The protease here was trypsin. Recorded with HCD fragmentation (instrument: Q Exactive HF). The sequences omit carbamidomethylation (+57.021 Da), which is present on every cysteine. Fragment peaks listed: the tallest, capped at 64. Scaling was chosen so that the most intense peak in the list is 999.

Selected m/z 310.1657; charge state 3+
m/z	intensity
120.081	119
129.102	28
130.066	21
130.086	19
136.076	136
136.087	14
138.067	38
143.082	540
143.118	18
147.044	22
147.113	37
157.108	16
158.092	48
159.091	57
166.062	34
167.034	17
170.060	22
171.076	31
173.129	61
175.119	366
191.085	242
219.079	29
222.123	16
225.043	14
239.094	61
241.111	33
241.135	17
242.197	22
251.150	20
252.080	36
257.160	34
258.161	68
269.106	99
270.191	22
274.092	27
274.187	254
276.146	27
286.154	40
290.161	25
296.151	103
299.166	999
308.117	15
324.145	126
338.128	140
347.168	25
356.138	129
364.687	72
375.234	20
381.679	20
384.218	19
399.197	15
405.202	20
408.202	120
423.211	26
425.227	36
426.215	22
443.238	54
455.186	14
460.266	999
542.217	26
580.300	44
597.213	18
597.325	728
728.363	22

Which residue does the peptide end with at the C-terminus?
Arginine (R)

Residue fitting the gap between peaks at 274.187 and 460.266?
Delta = 186.079; match: tryptophan (W) (residue mass 186.079).

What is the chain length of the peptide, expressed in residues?
Residues: 7.

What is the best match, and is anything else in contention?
{"LSMHWVR": "99%"}

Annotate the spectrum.
175.12 [y1], 274.19 [y2], 460.27 [y3], 597.33 [y4], 299.17 [y4++], 728.36 [y5], 364.69 [y5++], 408.20 [y6++], 157.11 [y1-H2O], 158.09 [y1-NH3], 257.16 [y2-NH3], 443.24 [y3-NH3], 222.12 [y3-NH3++], 580.30 [y4-NH3], 399.20 [y6-H2O++], 173.13 [a2], 191.09 [int SM-CO], 219.08 [int SM], 241.11 [int MH-CO], 258.16 [int WV-CO], 269.11 [int MH], 286.15 [int WV], 296.15 [int HW-CO], 324.15 [int HW], 338.13 [int SMH-H2O], 356.14 [int SMH], 423.21 [int HWV], 455.19 [int MHW], 542.22 [int SMHW], 159.09 [W immonium]